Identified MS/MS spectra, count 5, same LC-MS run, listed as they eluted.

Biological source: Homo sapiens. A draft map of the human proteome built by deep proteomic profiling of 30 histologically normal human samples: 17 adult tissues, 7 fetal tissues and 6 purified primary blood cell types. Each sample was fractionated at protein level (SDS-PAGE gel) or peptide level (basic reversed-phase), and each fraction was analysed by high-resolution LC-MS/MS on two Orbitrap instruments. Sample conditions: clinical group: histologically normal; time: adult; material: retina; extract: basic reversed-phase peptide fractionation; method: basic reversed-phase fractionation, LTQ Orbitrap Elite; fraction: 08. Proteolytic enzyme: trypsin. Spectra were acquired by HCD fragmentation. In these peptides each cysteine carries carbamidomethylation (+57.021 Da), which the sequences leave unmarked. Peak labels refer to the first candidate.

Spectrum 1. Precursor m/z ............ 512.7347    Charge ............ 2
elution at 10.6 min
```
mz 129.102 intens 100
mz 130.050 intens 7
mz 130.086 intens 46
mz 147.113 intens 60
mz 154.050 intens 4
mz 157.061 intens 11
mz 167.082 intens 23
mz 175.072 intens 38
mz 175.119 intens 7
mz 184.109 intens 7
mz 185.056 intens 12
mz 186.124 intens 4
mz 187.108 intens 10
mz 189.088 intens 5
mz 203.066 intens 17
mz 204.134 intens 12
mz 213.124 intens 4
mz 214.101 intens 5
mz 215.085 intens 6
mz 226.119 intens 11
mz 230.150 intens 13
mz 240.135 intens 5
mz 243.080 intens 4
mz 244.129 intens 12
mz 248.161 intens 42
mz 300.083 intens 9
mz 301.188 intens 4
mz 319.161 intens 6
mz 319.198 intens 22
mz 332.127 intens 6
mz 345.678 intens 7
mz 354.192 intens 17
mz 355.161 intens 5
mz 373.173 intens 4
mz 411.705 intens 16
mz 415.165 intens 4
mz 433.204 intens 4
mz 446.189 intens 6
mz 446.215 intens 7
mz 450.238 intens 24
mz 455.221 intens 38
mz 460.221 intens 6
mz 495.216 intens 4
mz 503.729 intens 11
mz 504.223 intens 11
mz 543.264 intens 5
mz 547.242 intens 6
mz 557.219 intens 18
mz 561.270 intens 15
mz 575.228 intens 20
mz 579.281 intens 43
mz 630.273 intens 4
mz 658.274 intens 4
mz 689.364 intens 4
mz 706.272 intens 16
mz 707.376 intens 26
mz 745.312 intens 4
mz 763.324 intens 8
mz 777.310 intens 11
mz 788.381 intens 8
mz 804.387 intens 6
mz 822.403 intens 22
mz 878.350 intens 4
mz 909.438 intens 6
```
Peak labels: y1 +K 147.113; y2 +T 248.161; y3 +A 319.198; y4 +M 450.238; y5 +E 579.281; y6 +K 707.376; y6 2+ 354.192; y7 +D 822.403; y7 2+ 411.705; y8 +S 909.438; y8 2+ 455.221; b2 +DS 203.066; b4 +DK 446.189; b5 +E 575.228; b6 +M 706.272; b7 +A 777.310; b8 +T 878.350; y1-H2O 129.102; y1-NH3 130.086; y2-H2O 230.150; y3-H2O 301.188; y5-H2O 561.270; y6-H2O 689.364; y6-NH3 2+ 345.678; y7-H2O 804.387; y8-H2O 2+ 446.215; b2-H2O 185.056; b3-H2O 300.083; b4-NH3 2+ 215.085; b5-H2O 557.219; a2 175.072; prec-H2O 2+ 503.729; prec-NH3 2+ 504.223; int DK 244.129; int EMA 332.127; int DKE-H2O 355.161; int DKE 373.173; int KEMA 460.221
Match: DSDKEMATK [99%]
PTMs: none
Calculated mass: 1023.4543 Da
Source protein: A-kinase anchor protein 12 (AKAP12, Q02952)
Protein's organism: Homo sapiens

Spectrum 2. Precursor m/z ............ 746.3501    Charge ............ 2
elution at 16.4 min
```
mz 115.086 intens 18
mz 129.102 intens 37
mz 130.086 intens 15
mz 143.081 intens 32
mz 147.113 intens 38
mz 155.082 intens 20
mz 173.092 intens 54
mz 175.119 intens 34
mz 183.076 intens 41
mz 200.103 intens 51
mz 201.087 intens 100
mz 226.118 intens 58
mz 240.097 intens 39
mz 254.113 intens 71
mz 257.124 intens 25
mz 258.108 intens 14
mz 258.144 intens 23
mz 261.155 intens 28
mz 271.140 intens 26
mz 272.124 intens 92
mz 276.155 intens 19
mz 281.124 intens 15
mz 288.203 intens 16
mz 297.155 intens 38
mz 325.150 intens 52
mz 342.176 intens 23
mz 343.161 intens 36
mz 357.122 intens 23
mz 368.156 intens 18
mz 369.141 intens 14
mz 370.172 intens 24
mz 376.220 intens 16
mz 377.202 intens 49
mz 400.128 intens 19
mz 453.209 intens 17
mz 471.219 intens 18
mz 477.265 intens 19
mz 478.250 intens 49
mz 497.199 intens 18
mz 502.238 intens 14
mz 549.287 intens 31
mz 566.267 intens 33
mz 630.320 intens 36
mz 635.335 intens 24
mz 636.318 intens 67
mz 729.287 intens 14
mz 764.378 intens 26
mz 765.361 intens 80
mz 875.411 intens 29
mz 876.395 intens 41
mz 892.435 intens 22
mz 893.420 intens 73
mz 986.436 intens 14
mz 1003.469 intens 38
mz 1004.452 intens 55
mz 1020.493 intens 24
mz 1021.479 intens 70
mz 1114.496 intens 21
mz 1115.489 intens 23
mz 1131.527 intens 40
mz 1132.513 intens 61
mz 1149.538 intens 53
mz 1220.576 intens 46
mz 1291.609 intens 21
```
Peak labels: y1 +K 147.113; y2 +Q[Deamidated] 276.155; y3 +T 377.202; y4 +T 478.250; y5 +A 549.287; y6 +S 636.318; y7 +E 765.361; y8 +Q 893.420; y9 +Q 1021.479; y10 +Q 1149.538; y11 +A 1220.576; y12 +A 1291.609; b2 +EA 201.087; b3 +A 272.124; b4 +A 343.161; b5 +Q 471.219; b11 1115.489; y1-H2O 129.102; y1-NH3 130.086; y2-H2O 258.144; y8-H2O 875.411; y8-NH3 876.395; y9-H2O 1003.469; y9-NH3 1004.452; y9-H2O 2+ 502.238; y10-H2O 1131.527; y10-NH3 1132.513; y10-H2O 2+ 566.267; b2-H2O 183.076; b3-H2O 254.113; b4-H2O 325.150; b5-H2O 453.209; a2 173.092; int AA-CO 115.086; int AA 143.081; int AQ 200.103; int QE-H2O 240.097; int QQ 257.124; int QE 258.108; int AAQ 271.140; int AAAQ 342.176
Match: EAAAQQQESATTQ[Deamidated]K [99%]
PTMs: deamidation on Q13
Calculated mass: 1490.6849 Da
Source protein: Rhodopsin (RHO, P08100)
Protein's organism: Homo sapiens

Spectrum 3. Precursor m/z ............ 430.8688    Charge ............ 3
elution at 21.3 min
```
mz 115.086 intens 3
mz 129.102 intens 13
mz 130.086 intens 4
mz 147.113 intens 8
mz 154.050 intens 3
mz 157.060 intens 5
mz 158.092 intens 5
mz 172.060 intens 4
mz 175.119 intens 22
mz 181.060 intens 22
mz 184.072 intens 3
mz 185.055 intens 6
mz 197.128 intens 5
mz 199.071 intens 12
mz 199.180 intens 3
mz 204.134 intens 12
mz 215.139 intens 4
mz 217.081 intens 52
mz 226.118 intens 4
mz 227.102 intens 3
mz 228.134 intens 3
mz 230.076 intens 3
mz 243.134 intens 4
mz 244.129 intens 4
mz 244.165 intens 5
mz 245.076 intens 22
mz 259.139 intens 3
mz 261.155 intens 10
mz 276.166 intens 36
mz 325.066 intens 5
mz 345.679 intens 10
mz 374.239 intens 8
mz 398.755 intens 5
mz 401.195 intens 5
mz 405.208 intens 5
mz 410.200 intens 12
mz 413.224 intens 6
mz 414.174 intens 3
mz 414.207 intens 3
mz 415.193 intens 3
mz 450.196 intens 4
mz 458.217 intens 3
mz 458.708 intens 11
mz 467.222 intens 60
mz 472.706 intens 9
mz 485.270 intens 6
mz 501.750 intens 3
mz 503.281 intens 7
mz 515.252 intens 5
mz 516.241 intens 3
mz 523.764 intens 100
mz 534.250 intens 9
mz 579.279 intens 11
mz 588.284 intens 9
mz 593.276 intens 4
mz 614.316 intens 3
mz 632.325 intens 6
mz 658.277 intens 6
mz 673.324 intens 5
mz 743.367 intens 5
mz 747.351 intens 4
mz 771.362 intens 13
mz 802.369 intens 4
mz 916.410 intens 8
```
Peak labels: y1 +R 175.119; y2 +T 276.166; y3 +E 405.208; y4 +E 534.250; y5 2+ +R 345.679; y6 2+ +E 410.200; y7 2+ +N 467.222; y8 2+ +L 523.764; y9 2+ +E 588.284; b2 +DE 245.076; y1-NH3 158.092; y2-NH3 259.139; y4-H2O 516.241; y5-NH3 673.324; y6-NH3 802.369; y6-H2O 2+ 401.195; y7-NH3 916.410; y7-H2O 2+ 458.217; y7-NH3 2+ 458.708; y8-NH3 2+ 515.252; y9-H2O 2+ 579.279; a2 217.081; int EL-CO 215.139; int LN 228.134; int EL 243.134; int ERE 415.193
Match: DELNEREETR [99%]
PTMs: none
Calculated mass: 1289.5848 Da
Source protein: Retinaldehyde-binding protein 1 (RLBP1, P12271)
Protein's organism: Homo sapiens

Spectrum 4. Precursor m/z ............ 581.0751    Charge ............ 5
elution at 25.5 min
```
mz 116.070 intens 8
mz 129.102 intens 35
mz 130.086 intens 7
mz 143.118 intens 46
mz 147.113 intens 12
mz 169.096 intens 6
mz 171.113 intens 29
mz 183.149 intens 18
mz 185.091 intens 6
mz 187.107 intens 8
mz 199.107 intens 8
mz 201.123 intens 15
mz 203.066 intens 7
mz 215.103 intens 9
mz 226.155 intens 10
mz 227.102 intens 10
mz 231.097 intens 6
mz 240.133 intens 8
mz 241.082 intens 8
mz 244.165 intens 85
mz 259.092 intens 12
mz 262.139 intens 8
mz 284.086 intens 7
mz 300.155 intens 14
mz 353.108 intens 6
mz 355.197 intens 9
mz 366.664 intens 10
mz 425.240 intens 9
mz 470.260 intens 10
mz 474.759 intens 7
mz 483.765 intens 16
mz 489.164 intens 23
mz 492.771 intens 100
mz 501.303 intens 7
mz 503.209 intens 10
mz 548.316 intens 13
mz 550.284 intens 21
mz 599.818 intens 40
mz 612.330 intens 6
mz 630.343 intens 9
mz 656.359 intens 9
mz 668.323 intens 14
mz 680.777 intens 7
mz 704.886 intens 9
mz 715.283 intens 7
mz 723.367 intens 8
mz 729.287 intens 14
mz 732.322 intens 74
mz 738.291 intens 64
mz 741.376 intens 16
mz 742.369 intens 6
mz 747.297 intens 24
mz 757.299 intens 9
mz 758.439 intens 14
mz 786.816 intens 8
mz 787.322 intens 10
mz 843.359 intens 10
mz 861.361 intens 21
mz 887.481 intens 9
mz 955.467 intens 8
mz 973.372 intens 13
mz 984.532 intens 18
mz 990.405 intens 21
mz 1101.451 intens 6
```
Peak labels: y1 +K 147.113; y2 +P 244.165; y3 2+ +E 187.107; y4 +K 501.303; y5 +E 630.343; y6 +K 758.439; y7 +E 887.481; y8 +P 984.532; y8 2+ 492.771; y9 2+ +D 550.284; y10 2+ +V 599.818; y11 2+ +I 656.359; y12 2+ +P 704.886; y12 3+ 470.260; b14 2+ 747.297; y1-H2O 129.102; y1-NH3 130.086; y2-H2O 226.155; y3-H2O 355.197; y5-H2O 612.330; y8-H2O 2+ 483.765; b3-H2O 284.086; b7-H2O 757.299; b9-H2O 973.372; b13-H2O 2+ 680.777; b14-H2O 2+ 738.291; b15-H2O 2+ 786.816; b16-H2O 2+ 843.359; int PE-CO 199.107; int DS 203.066; int VD 215.103; int PE 227.102; int DPIV 425.240; int PEKEKE 741.376; b15-H2O 2+ 13C 787.322
Match: EGDSEKESEKSDGDPIVDPEKEKEPK [90%]
PTMs: none
Calculated mass: 2900.3411 Da
Source protein: SWI/SNF complex subunit SMARCC2 (SMARCC2, Q8TAQ2)
Protein's organism: Homo sapiens

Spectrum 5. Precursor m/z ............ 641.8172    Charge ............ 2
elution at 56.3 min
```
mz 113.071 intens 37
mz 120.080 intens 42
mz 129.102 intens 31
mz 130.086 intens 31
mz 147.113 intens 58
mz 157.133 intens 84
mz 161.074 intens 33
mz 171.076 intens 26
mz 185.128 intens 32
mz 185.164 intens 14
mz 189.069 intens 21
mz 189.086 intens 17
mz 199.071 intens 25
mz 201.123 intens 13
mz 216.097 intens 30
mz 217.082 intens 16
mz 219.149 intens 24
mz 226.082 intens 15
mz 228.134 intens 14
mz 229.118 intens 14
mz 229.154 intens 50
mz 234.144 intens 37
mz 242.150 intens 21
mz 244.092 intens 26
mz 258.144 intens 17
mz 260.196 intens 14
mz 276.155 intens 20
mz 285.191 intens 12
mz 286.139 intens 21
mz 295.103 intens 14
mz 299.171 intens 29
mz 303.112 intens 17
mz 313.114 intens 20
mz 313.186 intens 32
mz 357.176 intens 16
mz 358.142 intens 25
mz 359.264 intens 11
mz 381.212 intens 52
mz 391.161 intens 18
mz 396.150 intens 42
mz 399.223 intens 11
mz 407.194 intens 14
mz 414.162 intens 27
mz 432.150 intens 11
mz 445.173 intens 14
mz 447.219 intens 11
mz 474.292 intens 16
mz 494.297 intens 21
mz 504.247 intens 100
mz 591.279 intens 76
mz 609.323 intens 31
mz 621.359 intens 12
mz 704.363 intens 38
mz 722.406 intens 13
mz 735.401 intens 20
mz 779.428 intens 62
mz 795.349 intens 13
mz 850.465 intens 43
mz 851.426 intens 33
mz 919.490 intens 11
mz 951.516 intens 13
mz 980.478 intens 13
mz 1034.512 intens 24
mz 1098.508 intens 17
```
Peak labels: y1 +K 147.113; y2 +S 234.144; y3 +F 381.212; y4 +I 494.297; y5 +D 609.323; y6 +I 722.406; y7 +G 779.428; y8 +A 850.465; y9 +T 951.516; b2 +ES 217.082; y1-H2O 129.102; y1-NH3 130.086; b2-H2O 199.071; b3-H2O 313.114; b4-H2O 414.162; a2 189.086; int AGI 242.150; int GID 286.139; int AGID 357.176; int GIDI 399.223; imm(F) 120.080
Match: ESNTAGIDIFSK with an M+1 precursor [90%]
PTMs: none
Calculated mass: 1280.6248 Da
Source protein: Chloride intracellular channel protein 5 (CLIC5, Q9NZA1)
Protein's organism: Homo sapiens